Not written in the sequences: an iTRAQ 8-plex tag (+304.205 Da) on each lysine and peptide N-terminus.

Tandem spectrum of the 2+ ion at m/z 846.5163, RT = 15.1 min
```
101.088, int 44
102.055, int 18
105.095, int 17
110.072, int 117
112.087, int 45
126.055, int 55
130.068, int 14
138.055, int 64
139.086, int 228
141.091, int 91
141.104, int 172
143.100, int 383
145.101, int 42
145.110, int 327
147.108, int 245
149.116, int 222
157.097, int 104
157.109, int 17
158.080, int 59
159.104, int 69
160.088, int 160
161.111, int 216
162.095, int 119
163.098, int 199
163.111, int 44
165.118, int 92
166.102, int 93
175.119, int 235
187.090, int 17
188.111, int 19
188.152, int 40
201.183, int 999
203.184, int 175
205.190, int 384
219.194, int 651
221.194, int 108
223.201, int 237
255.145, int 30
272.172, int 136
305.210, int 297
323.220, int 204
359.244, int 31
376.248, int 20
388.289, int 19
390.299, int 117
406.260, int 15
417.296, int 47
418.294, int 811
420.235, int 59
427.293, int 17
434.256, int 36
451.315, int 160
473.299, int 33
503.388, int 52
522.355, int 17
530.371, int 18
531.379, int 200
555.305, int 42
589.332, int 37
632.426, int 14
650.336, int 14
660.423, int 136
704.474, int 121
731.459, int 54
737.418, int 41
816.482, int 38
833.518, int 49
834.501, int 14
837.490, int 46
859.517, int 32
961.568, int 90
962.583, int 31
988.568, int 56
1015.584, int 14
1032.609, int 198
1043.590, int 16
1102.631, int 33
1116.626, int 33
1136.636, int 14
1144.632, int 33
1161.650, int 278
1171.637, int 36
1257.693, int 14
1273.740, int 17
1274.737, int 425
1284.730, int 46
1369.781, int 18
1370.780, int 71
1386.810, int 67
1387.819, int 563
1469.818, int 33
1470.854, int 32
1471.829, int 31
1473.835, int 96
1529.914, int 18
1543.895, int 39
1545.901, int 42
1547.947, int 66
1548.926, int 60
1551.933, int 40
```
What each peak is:
Imm-E	102.055
Imm-R-NH3	112.087
y1-H2O	157.109
y1	175.119
y2-NH3	255.145
y2	272.172
cleaved tag	305.210
a1	390.299
b1	418.294
a2	503.388
b2	531.379
a3	632.426
b3	660.423
y3	704.474
b4	731.459
y4-NH3	816.482
y4	833.518
b5	859.517
y5	961.568
b6	988.568
y6-NH3	1015.584
y6	1032.609
y7-NH3	1144.632
y7	1161.650
y8	1274.737
Rank 1: LIEAQEKPR [99%]
PTMs: only the fixed ones
Chemical formula: C61[13C]14H130N20[15N]2O21
Error: -0.6 ppm
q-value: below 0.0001
Residues whose order the peaks leave open: none

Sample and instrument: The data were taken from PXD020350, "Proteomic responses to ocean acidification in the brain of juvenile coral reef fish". The analysed material came from Acanthochromis polyacanthus. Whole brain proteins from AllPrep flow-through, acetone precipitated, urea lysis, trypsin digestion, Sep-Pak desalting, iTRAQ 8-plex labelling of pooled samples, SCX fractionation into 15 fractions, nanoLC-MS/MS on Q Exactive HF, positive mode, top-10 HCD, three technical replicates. Experimental condition: material: whole brain; time: juvenile, 5 weeks old; extract: protein, tryptic peptides, SCX fractionated; mixed channels: control and elevated CO2 (short-term, long-term, inter-generational) for sensitive and tolerant parental phenotypes. Proteins were cut into peptides with trypsin. Acquisition instrument: Q Exactive HF.